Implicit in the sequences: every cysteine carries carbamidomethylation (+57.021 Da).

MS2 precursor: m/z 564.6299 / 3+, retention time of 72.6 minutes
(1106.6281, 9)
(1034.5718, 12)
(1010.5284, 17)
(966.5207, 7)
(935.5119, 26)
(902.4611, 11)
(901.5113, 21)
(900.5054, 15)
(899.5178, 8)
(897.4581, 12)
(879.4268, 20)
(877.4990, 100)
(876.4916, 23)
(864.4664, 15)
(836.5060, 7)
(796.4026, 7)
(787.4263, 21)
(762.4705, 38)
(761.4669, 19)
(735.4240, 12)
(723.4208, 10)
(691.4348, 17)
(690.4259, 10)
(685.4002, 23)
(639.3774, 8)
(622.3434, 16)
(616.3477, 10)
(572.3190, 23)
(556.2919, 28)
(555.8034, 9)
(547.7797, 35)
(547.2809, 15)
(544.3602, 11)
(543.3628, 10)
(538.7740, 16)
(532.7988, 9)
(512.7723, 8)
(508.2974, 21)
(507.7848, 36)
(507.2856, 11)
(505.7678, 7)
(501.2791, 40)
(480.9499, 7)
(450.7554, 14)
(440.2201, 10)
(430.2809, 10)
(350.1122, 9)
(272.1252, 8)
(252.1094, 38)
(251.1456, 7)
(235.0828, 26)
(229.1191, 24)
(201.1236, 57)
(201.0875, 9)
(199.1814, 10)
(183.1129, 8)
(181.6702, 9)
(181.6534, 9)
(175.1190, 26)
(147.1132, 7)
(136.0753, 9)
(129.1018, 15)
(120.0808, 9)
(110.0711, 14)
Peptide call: VESAAEAVAEINPHVR (99%)
Modified residues: none
Monoisotopic mass: 1690.8638 Da
Share of listed intensity explained: 22%
Backbone bonds with an ion: 8 of 15
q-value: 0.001
Source protein: Probable adenylyltransferase/sulfurtransferase MoeZ (moeB2, L7N674)
Protein's organism: Mycobacterium tuberculosis
Measured neutral mass: 1690.868 Da
Peak labels:
(1106.6281, 9) [?]
(1034.5718, 12) [y9]
(1010.5284, 17) [?]
(966.5207, 7) [?]
(935.5119, 26) [y8]
(902.4611, 11) [?]
(901.5113, 21) [?]
(900.5054, 15) [?]
(899.5178, 8) [?]
(897.4581, 12) [?]
(879.4268, 20) [?]
(877.4990, 100) [?]
(876.4916, 23) [?]
(864.4664, 15) [y7]
(836.5060, 7) [?]
(796.4026, 7) [?]
(787.4263, 21) [?]
(762.4705, 38) [?]
(761.4669, 19) [?]
(735.4240, 12) [y6]
(723.4208, 10) [?]
(691.4348, 17) [?]
(690.4259, 10) [?]
(685.4002, 23) [?]
(639.3774, 8) [?]
(622.3434, 16) [y5]
(616.3477, 10) [?]
(572.3190, 23) [?]
(556.2919, 28) [?]
(555.8034, 9) [?]
(547.7797, 35) [?]
(547.2809, 15) [?]
(544.3602, 11) [?]
(543.3628, 10) [?]
(538.7740, 16) [?]
(532.7988, 9) [?]
(512.7723, 8) [?]
(508.2974, 21) [y4]
(507.7848, 36) [?]
(507.2856, 11) [?]
(505.7678, 7) [?]
(501.2791, 40) [?]
(480.9499, 7) [?]
(450.7554, 14) [?]
(440.2201, 10) [b5-H2O]
(430.2809, 10) [?]
(350.1122, 9) [?]
(272.1252, 8) [internal-AAE]
(252.1094, 38) [?]
(251.1456, 7) [?]
(235.0828, 26) [?]
(229.1191, 24) [b2]
(201.1236, 57) [a2]
(201.0875, 9) [?]
(199.1814, 10) [?]
(183.1129, 8) [?]
(181.6702, 9) [?]
(181.6534, 9) [?]
(175.1190, 26) [y1]
(147.1132, 7) [?]
(136.0753, 9) [?]
(129.1018, 15) [?]
(120.0808, 9) [?]
(110.0711, 14) [imm H]

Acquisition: The sample material stems from Mycobacterium tuberculosis H37Rv. Proteins were proteolysed with trypsin. Instrument: Orbitrap Eclipse.